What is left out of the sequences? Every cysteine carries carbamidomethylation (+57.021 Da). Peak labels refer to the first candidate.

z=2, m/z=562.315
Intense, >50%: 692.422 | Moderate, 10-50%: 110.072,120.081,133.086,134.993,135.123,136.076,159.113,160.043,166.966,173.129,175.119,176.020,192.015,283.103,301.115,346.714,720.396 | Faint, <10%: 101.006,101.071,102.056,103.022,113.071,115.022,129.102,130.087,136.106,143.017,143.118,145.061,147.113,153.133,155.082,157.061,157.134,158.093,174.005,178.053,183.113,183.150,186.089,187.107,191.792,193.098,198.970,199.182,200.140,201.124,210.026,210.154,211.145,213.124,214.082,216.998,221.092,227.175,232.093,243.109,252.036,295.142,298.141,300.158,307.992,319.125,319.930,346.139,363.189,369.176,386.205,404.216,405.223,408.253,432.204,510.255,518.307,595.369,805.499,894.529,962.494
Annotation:
175.12,y1
595.37,y5
692.42,y6
346.71,y6^2+
805.50,y7
145.06,b2
232.09,b3
319.13,b4
158.09,y1-17
214.08,b3-18
301.12,b4-18
405.22,internal LPGH
518.31,internal PGHLL
110.07,imm H
Putative peptide: SGSSLPGHLLR, confident
Mods: none
Elemental formula: C48H82N16O15
Cleavages seen: 6 of 10
Protein: Nuclear pore complex protein Nup107 (Nup107, Q8BH74)
Protein's organism: Mus musculus
Residues whose order the peaks leave open: S1-G2, G7-L10

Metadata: The sample was obtained from Mus musculus. Sample details: material: embryonic stem cells; silac mix: Tet1 FLAG IP (light) vs empty vector IP (heavy). Digestion was done with trypsin. How were the spectra acquired? On LTQ Orbitrap Velos, using HCD.